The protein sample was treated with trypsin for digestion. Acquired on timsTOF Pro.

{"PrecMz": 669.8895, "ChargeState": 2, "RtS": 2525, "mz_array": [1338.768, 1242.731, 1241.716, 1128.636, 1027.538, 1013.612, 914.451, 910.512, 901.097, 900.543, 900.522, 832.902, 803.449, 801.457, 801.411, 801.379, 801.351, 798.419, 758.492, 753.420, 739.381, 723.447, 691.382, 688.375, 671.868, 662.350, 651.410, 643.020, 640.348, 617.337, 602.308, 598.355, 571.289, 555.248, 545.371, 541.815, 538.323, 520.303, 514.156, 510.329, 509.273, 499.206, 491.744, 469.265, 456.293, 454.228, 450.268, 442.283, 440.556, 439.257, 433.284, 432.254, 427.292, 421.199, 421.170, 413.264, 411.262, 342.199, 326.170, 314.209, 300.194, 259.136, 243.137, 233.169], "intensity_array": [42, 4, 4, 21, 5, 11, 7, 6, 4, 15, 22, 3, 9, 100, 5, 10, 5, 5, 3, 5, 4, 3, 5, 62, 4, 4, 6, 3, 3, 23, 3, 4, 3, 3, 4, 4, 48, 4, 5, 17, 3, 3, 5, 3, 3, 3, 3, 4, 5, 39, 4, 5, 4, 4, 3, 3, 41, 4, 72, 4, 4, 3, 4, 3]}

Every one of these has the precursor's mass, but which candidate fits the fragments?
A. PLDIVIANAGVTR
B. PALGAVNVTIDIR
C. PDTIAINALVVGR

Option: A; peptide: PLDIVIANAGVTR.

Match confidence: near certain, 99%
What each peak is:
ion	m/z
y(2)-NH3	259.14
b(3)	326.17
LDI internal	342.20
a(4)	411.26
y(4)	432.25
b(4)	439.26
a(5)	510.33
b(5)	538.32
y(6)	617.34
b(6)	651.41
y(7)	688.38
y(8)	801.46
y(9)	900.52
y(10)	1013.61
y(11)	1128.64
y(12)	1241.72
parent	1338.77